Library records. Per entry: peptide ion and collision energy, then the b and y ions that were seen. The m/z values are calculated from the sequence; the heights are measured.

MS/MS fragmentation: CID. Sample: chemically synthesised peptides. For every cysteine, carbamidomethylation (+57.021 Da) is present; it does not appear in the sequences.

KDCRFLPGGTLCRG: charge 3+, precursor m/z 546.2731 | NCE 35
244.129 : 300 = b2;
253.131 : 200 = y4++;
332.166 : 400 = y6++;
354.168 : 200 = b5++;
392.171 : 800 = y3;
409.203 : 8598 = y8++;
410.710 : 3200 = b6++;
459.237 : 800 = b7++;
465.745 : 500 = y9++;
487.747 : 400 = b8++;
505.255 : 1300 = y4;
516.258 : 700 = b9++;
560.261 : 200 = b4;
566.782 : 200 = b10++;
606.303 : 700 = y5;
617.330 : 500 = y11++;
623.324 : 500 = b11++;
663.324 : 1500 = y6;
697.345 : 6000 = y12++;
703.339 : 300 = b12++;
707.329 : 200 = b5;
720.346 : 3200 = y7;
754.858 : 9999 = y13++;
781.390 : 200 = b13++;
817.398 : 5800 = y8;
820.413 : 3200 = b6;
930.483 : 300 = y9

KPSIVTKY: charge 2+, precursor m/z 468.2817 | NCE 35
182.081 : 4523 = y1;
226.155 : 3095 = b2;
263.173 : 714 = b5++;
310.176 : 2380 = y2;
312.192 : 714 = y5++;
313.187 : 952 = b3;
313.697 : 714 = b6++;
355.708 : 1190 = y6++;
377.745 : 6664 = b7++;
404.234 : 4284 = y7++;
411.224 : 7143 = y3;
426.271 : 2142 = b4;
510.292 : 1666 = y4;
525.340 : 2856 = b5;
623.376 : 1190 = y5;
626.387 : 9999 = b6;
710.408 : 4047 = y6;
754.482 : 7616 = b7;
807.461 : 9286 = y7

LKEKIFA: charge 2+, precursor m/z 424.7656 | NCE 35
237.123 : 1500 = y2;
239.655 : 400 = y4++;
242.186 : 1999 = b2;
350.207 : 400 = y3;
368.224 : 3300 = y6++;
371.229 : 2099 = b3;
380.242 : 4699 = b6++;
478.302 : 900 = y4;
499.324 : 600 = b4;
607.345 : 9999 = y5;
612.408 : 1300 = b5;
735.440 : 900 = y6;
759.476 : 500 = b6

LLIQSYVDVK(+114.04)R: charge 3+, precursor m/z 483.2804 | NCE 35
227.175 : 1200 = b2;
258.666 : 200 = y3++;
316.180 : 300 = y4++;
340.259 : 200 = b3;
365.714 : 300 = y5++;
417.257 : 500 = y2;
447.246 : 100 = y6++;
468.318 : 100 = b4;
490.762 : 200 = y7++;
516.325 : 300 = y3;
554.791 : 600 = y8++;
555.350 : 500 = b5;
611.333 : 9999 = y9++;
631.352 : 1000 = y4;
667.875 : 800 = y10++;
718.413 : 400 = b6;
730.421 : 300 = y5;
932.509 : 100 = b8;
980.516 : 300 = y7

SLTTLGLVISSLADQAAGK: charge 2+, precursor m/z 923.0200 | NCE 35
275.171 : 700 = y3;
346.208 : 1700 = y4;
430.727 : 200 = y9++;
474.267 : 1899 = y5;
516.303 : 300 = b5;
573.324 : 1300 = b6;
589.294 : 5898 = y6;
636.862 : 200 = y13++;
660.331 : 7299 = y7;
686.408 : 1300 = b7;
721.914 : 600 = y15++;
772.438 : 400 = y16++;
773.415 : 4499 = y8;
785.477 : 3899 = b8;
822.962 : 800 = y17++;
860.447 : 8798 = y9;
879.504 : 800 = y18++;
898.561 : 4199 = b9;
947.479 : 9799 = y10;
985.593 : 3501 = b10;
1060.563 : 9999 = y11;
1072.625 : 800 = b11;
1159.632 : 5297 = y12;
1185.709 : 1100 = b12;
1256.746 : 3100 = b13;
1272.716 : 700 = y13;
1329.737 : 2900 = y14;
1371.773 : 1400 = b14;
1442.821 : 700 = y15;
1499.832 : 1400 = b15;
1543.869 : 500 = y16;
1570.869 : 1200 = b16;
1641.906 : 2099 = b17;
1698.927 : 600 = b18

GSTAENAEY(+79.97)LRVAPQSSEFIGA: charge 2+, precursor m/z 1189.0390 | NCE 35
407.229 : 200 = y4;
536.271 : 100 = y5;
560.231 : 100 = b6;
623.304 : 200 = y6;
631.268 : 200 = b7;
710.336 : 200 = y7;
760.311 : 200 = b8;
838.394 : 200 = y8;
935.447 : 7900 = y9;
985.928 : 1000 = b18++;
1003.340 : 600 = b9;
1006.484 : 1500 = y10;
1030.970 : 400 = y18++;
1059.462 : 2900 = b19++;
1066.488 : 300 = y19++;
1105.552 : 500 = y11;
1116.425 : 5898 = b10;
1144.515 : 1999 = b21++;
1261.654 : 1600 = y12;
1272.526 : 1100 = b11;
1371.594 : 1999 = b12;
1374.738 : 1400 = y13;
1442.631 : 9999 = b13;
1617.767 : 1200 = y14;
1667.742 : 800 = b15;
1746.810 : 600 = y15;
1754.775 : 200 = b16;
1817.847 : 500 = y16;
1841.807 : 100 = b17;
1931.890 : 200 = y17;
1970.849 : 400 = b18

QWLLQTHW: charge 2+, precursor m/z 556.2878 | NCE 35
205.097 : 1800 = y1;
315.145 : 1400 = b2;
342.156 : 3100 = y2;
399.219 : 1800 = y6++;
428.229 : 1300 = b3;
443.204 : 8398 = y3;
454.243 : 1700 = b7++;
492.259 : 300 = y7++;
541.313 : 900 = b4;
571.262 : 9999 = y4;
669.372 : 400 = b5;
684.346 : 7299 = y5;
770.420 : 100 = b6;
797.430 : 4299 = y6;
907.478 : 1800 = b7;
983.510 : 200 = y7